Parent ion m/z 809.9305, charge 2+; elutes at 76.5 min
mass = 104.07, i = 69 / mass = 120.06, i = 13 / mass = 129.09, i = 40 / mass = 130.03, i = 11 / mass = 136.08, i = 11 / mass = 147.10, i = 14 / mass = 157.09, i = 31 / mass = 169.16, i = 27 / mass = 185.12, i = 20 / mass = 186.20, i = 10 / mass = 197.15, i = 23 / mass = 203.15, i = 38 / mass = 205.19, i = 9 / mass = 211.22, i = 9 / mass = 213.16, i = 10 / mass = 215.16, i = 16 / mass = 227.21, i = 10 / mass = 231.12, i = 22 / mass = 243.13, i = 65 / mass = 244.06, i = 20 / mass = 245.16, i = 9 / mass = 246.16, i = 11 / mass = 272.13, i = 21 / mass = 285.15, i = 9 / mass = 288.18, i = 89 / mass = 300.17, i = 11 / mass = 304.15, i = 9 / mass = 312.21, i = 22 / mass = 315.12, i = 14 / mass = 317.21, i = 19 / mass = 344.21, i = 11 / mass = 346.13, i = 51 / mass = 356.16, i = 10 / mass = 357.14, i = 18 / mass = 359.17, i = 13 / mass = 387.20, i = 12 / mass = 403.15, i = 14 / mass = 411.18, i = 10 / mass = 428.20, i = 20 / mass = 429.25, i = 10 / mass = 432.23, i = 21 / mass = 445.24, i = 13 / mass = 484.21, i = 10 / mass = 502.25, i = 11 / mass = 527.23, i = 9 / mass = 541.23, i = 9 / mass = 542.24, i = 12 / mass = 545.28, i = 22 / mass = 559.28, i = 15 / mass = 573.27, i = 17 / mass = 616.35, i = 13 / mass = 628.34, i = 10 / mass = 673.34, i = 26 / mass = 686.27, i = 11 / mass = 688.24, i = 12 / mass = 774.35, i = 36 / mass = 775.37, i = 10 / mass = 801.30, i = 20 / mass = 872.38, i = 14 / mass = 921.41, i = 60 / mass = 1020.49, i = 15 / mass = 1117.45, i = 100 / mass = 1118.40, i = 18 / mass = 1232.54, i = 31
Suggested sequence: GVMVDPVFTGAIDAVK
Match confidence: 0.99
Lower-ranked matches: none
Modifications: none; Backbone bonds with an ion: 14 of 15; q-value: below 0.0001; Protein's organism: Salmonella phage; Precursor neutral mass: 1617.846 Da; Residues whose order the peaks leave open: G1-V2
Annotated peaks: imm M (104.07); imm F (120.06); a2 (129.09); y1 (147.10); b2 (157.09); y2 (246.16); b3 (288.18); y3-17 (300.17); y3 (317.21); a4 (359.17); b4 (387.20); y4 (432.23); b5-18 (484.21); b5 (502.25); y5-18 (527.23); y5 (545.28); y11(2+) (559.28); y6 (616.35); y7 (673.34); y8 (774.35); y8 13C (775.37); y9 (921.41); y10 (1020.49); y11 (1117.45); y11 13C (1118.40); y12 (1232.54)

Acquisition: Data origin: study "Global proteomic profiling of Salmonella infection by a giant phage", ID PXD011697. The origin of the sample is Salmonella phage SPN3US. Enzyme: trypsin. Acquisition was done on Orbitrap Fusion Lumos. Fragment masses are of low resolution, good to about 0.5 m/z.